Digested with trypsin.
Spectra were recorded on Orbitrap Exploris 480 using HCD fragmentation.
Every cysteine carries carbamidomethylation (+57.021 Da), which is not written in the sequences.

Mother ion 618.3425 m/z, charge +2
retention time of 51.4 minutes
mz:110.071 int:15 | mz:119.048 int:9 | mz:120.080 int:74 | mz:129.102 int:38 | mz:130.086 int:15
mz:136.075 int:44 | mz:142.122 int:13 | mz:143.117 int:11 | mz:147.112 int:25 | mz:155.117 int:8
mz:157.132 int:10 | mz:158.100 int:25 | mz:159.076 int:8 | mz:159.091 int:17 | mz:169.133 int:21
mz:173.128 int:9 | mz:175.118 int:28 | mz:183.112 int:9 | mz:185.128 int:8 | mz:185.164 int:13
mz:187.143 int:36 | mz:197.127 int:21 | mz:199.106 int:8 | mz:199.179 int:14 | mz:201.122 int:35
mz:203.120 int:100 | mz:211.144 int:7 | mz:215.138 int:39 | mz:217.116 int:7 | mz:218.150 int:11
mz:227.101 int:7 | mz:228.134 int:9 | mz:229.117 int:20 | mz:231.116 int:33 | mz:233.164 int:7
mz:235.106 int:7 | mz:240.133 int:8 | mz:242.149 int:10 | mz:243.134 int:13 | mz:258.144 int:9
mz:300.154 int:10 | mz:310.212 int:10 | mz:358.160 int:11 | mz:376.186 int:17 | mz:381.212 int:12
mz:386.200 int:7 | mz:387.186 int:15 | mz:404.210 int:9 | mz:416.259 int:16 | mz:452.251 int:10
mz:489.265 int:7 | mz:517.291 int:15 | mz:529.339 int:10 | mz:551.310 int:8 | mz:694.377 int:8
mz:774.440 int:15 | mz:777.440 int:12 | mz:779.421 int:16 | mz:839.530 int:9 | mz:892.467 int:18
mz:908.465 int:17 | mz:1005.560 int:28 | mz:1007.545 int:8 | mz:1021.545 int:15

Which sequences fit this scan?
MVLDFLLQEK 99%

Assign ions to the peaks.
147.11 [y1], 404.21 [y3], 517.29 [y4], 777.44 [y6], 892.47 [y7], 1005.56 [y8], 231.12 [b2], 129.10 [y1-18], 130.09 [y1-17], 258.14 [y2-18], 386.20 [y3-18], 387.19 [y3-17], 203.12 [a2], 489.27 [internal LDFL], 120.08 [immonium F]

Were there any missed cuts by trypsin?
The peptide contains none.

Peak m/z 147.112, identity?
The ion observed at m/z 147.112 is y1. It represents the last residue (K), charge 1+.